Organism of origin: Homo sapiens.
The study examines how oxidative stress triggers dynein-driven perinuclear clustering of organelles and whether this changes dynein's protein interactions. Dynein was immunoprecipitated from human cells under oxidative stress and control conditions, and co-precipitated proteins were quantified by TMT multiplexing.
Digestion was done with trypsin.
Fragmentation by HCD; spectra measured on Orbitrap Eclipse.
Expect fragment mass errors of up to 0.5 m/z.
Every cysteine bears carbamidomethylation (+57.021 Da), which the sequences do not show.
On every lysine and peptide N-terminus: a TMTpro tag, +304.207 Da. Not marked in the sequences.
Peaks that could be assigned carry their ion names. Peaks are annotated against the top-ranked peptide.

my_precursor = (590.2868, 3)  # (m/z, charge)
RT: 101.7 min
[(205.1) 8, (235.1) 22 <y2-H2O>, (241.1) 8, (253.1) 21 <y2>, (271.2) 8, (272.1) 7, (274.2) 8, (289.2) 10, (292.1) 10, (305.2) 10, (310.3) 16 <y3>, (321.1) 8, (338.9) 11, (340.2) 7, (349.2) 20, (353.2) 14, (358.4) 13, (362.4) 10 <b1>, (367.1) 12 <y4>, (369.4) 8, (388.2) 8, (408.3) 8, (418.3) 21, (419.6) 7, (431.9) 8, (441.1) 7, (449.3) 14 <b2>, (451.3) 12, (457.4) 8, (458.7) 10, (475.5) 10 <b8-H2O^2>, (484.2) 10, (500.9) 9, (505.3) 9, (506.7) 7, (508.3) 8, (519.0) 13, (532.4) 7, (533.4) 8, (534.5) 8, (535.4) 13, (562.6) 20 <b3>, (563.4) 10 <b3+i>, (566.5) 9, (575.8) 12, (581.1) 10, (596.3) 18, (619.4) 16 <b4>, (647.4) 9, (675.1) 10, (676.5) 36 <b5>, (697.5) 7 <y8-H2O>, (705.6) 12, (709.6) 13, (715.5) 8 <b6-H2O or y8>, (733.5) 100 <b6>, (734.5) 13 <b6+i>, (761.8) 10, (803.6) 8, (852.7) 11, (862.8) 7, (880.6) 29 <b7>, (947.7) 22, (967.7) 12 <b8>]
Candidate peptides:
  GSLGGGFSSGGFSGGSF [99%]
Molecular formula: C72[13C]7H114N18[15N]2O26
Precursor mass error: -0.2 ppm
Intensity explained: 43%
From protein: Keratin, type I cytoskeletal 10 (KRT10, P13645)
Residues: 41-57
Residues whose order the peaks leave open: S9-S13, S16-F17